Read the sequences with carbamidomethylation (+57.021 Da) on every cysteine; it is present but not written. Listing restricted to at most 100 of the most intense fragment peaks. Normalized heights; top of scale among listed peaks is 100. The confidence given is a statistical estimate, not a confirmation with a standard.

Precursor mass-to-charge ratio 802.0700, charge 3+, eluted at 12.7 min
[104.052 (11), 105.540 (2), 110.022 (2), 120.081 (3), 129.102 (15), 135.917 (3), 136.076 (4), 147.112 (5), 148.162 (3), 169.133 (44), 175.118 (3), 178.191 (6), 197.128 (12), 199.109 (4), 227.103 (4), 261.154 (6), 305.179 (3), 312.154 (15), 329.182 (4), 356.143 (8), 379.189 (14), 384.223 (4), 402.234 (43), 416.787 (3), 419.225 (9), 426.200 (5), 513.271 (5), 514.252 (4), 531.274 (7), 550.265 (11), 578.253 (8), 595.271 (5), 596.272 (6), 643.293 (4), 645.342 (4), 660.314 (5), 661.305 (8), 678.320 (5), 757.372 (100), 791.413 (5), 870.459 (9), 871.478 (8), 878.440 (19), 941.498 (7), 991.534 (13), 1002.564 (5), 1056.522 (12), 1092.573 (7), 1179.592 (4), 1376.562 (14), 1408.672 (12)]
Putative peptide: IKNGMTLLMMGSADALPEEPSAK - 0.99
Chemical formula: C102H174N26O34S3 | Precursor error: +1.4 ppm | Bonds covered: 11 of 22 | Order not fixed by the main ion series: I1-T6, L7-M9, M10-A13, S21-A22
Marked peaks: 104.05 is M immonium, 129.10 is y1-18, 147.11 is y1, 199.11 is internal PE-28, 227.10 is internal PE, 305.18 is y3, 356.14 is internal PEE, 379.19 is y7^2+, 384.22 is y4-18, 402.23 is y4, 513.27 is y5-18, 514.25 is y5-17, 531.27 is y5, 643.29 is y6-17, 645.34 is b6, 660.31 is y6, 757.37 is y7, 870.46 is y8, 941.50 is y9, 1002.56 is b9, 1056.52 is y10

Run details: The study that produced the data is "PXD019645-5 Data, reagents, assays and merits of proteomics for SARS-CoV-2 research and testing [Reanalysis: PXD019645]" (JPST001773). enzyme=trypsin. MS/MS acquired on Orbitrap Fusion Lumos.